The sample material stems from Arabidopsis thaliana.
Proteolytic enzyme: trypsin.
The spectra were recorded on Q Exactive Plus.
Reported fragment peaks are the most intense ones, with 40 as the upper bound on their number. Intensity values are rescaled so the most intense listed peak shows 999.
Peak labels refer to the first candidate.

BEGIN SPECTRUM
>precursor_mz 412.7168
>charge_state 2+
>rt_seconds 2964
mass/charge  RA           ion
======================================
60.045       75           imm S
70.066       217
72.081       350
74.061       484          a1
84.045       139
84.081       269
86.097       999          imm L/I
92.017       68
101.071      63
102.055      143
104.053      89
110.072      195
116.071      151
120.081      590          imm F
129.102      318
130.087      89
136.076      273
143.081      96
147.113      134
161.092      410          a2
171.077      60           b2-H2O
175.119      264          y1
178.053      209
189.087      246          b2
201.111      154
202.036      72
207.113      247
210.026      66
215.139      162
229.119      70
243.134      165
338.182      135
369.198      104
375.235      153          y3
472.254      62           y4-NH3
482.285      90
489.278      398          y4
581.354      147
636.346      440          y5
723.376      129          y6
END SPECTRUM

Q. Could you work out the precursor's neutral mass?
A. 823.419 Da, obtained as 2 × (m/z − 1.00728).

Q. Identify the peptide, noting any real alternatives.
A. TSFNSIR, probability 99%

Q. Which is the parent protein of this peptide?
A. Ribosome-recycling factor, chloroplastic (RRF, Q9M1X0), residues 112 to 118 (shared; other genes: 2).